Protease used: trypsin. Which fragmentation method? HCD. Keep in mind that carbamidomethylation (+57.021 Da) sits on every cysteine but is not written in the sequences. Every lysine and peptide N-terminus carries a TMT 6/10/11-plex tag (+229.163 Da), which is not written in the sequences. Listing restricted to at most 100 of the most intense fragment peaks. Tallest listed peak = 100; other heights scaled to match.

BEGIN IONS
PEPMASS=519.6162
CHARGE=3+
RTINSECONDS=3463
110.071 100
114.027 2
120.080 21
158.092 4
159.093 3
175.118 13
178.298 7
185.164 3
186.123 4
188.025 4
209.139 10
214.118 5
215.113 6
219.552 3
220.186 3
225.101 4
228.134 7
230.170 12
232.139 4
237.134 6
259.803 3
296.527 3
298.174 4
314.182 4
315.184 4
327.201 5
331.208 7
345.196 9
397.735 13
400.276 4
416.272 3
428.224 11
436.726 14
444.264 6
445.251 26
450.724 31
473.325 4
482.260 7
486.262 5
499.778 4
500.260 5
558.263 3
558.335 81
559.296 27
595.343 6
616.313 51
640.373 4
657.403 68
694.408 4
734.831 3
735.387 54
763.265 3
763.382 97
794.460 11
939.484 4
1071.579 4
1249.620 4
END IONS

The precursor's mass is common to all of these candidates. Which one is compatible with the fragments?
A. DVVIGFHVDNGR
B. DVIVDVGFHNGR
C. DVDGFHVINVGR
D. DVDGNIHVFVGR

Chosen: C (DVDGFHVINVGR). The b and y ions that match come to 4 for A, 4 for B, 16 for C and 8 for D.

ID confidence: 99%
Assigned peaks: 175.118 = y1, 232.139 = y2, 331.208 = y3, 445.251 = y4, 558.335 = y5, 657.403 = y6, 794.460 = y7, 397.735 = y7^2, 499.778 = y9^2, 345.196 = b1, 444.264 = b2, 559.296 = b3, 616.313 = b4, 763.382 = b5, 450.724 = b6^2, 500.260 = b7^2, 158.092 = y1-NH3, 215.113 = y2-NH3, 314.182 = y3-NH3, 428.224 = y4-NH3, 640.373 = y6-NH3, 416.272 = a2, 735.387 = a5, 186.123 = int(NV-CO), 209.139 = int(HV-CO), 214.118 = int(NV), 228.134 = int(IN), 237.134 = int(HV), 327.201 = int(VIN), 110.071 = immonium H, 120.080 = immonium F, 230.170 = intact tag